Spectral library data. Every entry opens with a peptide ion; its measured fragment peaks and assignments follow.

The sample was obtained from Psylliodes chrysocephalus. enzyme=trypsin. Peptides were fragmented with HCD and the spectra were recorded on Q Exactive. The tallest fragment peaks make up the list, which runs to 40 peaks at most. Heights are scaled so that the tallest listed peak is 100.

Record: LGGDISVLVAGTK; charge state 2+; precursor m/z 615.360
86.0969	100	imm(L/I)
120.0808	9	?
136.0756	35	?
143.1177	14	a2
147.1127	7	y1
171.1127	46	b2
173.1282	5	int(IS-CO)
183.1126	6	int(IS-H2O)
183.1491	6	?
201.1237	11	int(IS)
228.1341	20	b3
230.0775	11	int(GGD)
248.1607	5	y2
300.1909	6	int(ISV)
305.1806	19	y3
315.1670	18	a4
343.1607	83	b4
376.2186	37	y4
410.2407	5	?
411.2266	5	?
428.2511	27	a5
452.2221	5	?
453.2273	7	?
456.2463	8	b5
475.2874	22	y5
511.2521	5	?
588.3718	32	y6
624.3384	5	b7-H2O
625.3120	5	?
662.3619	16	?
663.3645	20	?
687.4391	25	y7
772.3736	6	?
774.4719	99	y8
812.3625	9	?
848.4434	8	?
887.5544	24	y9
1002.5873	7	y10
1059.6099	24	y11
1116.6293	42	y12
Match confidence: 0.99